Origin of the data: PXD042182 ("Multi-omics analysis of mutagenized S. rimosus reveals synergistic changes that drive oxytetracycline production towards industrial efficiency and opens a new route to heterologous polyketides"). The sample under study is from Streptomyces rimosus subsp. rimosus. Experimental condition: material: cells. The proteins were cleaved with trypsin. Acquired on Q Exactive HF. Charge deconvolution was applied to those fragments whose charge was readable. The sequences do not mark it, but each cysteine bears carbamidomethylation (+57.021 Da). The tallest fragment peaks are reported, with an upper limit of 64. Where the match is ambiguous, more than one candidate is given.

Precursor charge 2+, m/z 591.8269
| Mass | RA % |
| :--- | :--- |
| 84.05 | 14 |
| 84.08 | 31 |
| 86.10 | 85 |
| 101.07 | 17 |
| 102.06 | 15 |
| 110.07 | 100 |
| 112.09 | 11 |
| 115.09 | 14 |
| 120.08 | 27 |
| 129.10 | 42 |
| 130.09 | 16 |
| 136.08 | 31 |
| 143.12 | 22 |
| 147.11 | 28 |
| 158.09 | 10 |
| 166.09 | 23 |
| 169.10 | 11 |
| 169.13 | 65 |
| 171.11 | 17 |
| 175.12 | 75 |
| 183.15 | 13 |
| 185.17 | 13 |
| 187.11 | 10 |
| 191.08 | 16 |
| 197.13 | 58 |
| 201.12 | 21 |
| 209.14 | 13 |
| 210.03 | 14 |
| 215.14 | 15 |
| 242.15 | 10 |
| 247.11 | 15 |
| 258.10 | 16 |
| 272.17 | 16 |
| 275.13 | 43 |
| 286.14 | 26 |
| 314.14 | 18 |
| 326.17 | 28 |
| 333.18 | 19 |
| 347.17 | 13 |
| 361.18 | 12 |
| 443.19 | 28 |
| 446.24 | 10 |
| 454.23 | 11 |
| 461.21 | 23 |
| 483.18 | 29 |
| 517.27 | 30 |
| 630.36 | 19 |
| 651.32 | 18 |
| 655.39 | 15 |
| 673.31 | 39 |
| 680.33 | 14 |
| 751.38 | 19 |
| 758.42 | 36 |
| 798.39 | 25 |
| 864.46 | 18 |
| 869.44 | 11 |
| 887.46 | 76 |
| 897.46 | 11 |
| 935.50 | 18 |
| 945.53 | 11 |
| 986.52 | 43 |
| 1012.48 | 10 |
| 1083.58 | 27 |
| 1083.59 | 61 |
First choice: VPVEQLAVGDR
Match confidence: confident, 99%
PTMs: none
Calculated monoisotopic mass: 1181.6404 Da
Precursor error: -1.0 ppm
Cleavages seen: 9 of 10
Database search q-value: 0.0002
Protein match: Copper-exporting P-type ATPase A (copA2, A0ABY3Z6F7)
Precursor neutral mass: 1181.639 Da
Explained peaks:
- y1, 175.12
- y3, 347.17
- y4, 446.24
- y5, 517.27
- y6, 630.36
- y7, 758.42
- y8, 887.46
- y9, 986.52
- y10, 1083.58
- b2, 197.13
- y1-NH3, 158.09
- y8-H2O, 869.44
- a2, 169.13
- internal PVE, 326.17
- internal PVEQ, 454.23
- imm. E-H2O, 84.05
- imm. L/I, 86.10
- imm. Q, 101.07
- imm. E, 102.06
- imm. R-NH3, 112.09